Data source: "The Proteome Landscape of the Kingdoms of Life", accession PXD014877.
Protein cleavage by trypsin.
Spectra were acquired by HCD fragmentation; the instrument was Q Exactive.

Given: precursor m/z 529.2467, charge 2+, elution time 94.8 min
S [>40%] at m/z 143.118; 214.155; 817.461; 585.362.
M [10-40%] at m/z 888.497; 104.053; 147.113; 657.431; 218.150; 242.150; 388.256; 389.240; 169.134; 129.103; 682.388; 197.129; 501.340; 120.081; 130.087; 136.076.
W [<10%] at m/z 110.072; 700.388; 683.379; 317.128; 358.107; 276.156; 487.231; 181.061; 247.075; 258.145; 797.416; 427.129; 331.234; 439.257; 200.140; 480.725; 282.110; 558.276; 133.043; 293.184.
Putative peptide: [Gln->pyro-Glu]-QDMDPVLEK (99%)
Mods: cyclisation to pyroglutamate on the N-terminus
Calculated monoisotopic mass: 1056.4798 Da
Matched intensity: 27%
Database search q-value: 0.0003
Protein match: SRP receptor alpha subunit (SRPRA, A0A8V0ZYL0)
Observed mass: 1056.479 Da
Order not fixed by the main ion series: Q1-M3, P5-V6
Ion assignments: 104.05 imm. M; 129.10 y1-H2O; 130.09 y1-NH3; 147.11 y1; 258.15 y2-H2O; 276.16 y2; 293.18 y5++; 358.11 b3; 389.24 y3; 439.26 int PVLE; 585.36 y5; 700.39 y6